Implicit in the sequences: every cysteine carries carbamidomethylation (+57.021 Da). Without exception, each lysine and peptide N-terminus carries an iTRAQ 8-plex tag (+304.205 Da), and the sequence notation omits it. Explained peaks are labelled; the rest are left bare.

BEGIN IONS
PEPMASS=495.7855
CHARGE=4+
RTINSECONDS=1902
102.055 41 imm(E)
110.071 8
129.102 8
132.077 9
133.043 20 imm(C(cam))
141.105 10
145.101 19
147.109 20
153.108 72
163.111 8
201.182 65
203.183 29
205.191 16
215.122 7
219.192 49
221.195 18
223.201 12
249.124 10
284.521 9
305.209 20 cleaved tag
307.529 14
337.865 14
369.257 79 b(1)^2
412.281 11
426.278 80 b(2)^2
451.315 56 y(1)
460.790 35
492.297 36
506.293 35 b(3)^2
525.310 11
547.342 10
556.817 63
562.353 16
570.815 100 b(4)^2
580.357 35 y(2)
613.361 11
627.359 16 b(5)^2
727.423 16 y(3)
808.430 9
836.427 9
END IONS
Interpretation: KNCELFEK
Estimated confidence: 0.99
Competing matches: none in contention
Theoretical neutral mass: 1979.1278 Da | Precursor error: -7.5 ppm | Backbone bonds with an ion: 7 of 7 | Observed mass: 1979.113 Da | Residues whose order the peaks leave open: none

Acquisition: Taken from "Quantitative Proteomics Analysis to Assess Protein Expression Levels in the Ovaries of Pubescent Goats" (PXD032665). The specimen is from Capra hircus. Sample details: strain: Anhui white goat; material: ovary; itraq mix: prepubertal and pubertal ovaries. The proteins underwent trypsin digestion. Acquisition instrument: Q Exactive HF.